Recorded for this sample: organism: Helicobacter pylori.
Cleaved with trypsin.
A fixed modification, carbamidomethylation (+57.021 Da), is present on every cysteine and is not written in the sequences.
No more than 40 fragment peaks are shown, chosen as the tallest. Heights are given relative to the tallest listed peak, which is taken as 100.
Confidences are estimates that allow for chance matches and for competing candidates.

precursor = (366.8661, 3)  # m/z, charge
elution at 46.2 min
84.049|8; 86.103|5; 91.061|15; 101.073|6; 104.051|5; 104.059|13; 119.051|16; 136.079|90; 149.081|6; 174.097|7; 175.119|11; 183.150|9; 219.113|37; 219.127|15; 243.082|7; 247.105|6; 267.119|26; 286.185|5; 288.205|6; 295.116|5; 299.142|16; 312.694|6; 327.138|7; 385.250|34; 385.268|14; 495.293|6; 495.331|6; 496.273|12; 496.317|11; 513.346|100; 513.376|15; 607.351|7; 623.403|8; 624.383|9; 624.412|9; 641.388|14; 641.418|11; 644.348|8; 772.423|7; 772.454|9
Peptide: YYMQPLRK
Confidence: 90%
Other candidates: -
PTMs: none
Formula: C51H79N13O12S
Calculated monoisotopic mass: 1097.5692 Da
Error: +6.6 ppm
Explained intensity: 30%
Bond coverage: 3 of 7
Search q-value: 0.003
From protein: Probable L-asparaginase (ansA, O25424)
Protein positions: 195-202
Species: Helicobacter pylori
Observed mass: 1097.576 Da
Fragment annotation: y4 = 513.346, a2 = 299.142, y5 = 641.418, y4-NH3 = 496.317, y5-NH3 = 624.383, y6 = 772.454, b2 = 327.138, y5-NH3^2+ = 312.694, Imm-M = 104.051, y2-NH3 = 286.185